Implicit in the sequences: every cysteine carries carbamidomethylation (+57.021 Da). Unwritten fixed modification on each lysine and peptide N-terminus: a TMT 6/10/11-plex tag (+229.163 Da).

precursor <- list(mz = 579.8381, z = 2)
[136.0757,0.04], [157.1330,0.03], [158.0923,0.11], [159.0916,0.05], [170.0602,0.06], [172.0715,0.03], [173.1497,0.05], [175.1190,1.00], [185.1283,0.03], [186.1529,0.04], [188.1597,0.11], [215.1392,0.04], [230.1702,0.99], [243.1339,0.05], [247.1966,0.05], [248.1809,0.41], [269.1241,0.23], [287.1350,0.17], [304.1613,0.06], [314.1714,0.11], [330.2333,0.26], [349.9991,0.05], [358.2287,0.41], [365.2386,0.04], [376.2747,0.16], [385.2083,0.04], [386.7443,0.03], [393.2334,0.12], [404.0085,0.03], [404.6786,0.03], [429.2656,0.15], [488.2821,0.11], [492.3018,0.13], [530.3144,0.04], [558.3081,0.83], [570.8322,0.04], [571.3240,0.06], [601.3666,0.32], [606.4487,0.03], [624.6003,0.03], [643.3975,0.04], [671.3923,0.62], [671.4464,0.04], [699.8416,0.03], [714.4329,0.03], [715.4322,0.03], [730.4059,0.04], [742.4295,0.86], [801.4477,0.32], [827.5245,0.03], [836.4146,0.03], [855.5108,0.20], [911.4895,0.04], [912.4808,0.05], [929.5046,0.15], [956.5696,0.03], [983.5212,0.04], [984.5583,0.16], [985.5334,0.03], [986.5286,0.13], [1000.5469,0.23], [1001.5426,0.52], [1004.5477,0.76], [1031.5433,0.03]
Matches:
  QAELAIER: 99%
Mods: only the fixed ones; Molecular formula: C47[13C]4H88N13[15N]O16; Error: +0.8 ppm; Bond coverage: 7 of 7; Protein match: Phosphatidylinositol 4-kinase type 2-alpha (PI4K2A, Q9BTU6); Precursor neutral mass: 1157.662 Da
Ions assigned: LA-28 internal at 157.1330; y(1)-17 at 158.0923; y(1) at 175.1190; LA internal at 185.1283; EL-28 internal at 215.1392; whole tag at 230.1702; EL internal at 243.1339; y(2)-17 at 287.1350; y(2) at 304.1613; AEL internal at 314.1714; a(1) at 330.2333; b(1) at 358.2287; AELA internal at 385.2083; b(2) at 429.2656; y(4) at 488.2821; a(3) at 530.3144; b(3) at 558.3081; p-18^2 at 570.8322; p-17^2 at 571.3240; y(5) at 601.3666; a(4) at 643.3975; b(4) at 671.3923; a(5) at 714.4329; y(6) at 730.4059; b(5) at 742.4295; y(7) at 801.4477; b(6) at 855.5108; b(7) at 984.5583

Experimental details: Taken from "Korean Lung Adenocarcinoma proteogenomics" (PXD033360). Taxon: Homo sapiens. Sample conditions: material: lung tissue; clinical group: never-smoker lung adenocarcinoma without EGFR or ALK alteration; extract: tryptic peptides, high-pH reversed-phase fraction, global proteome; fraction: 19. The sample was digested using trypsin. Instrument and fragmentation method: Q Exactive, HCD.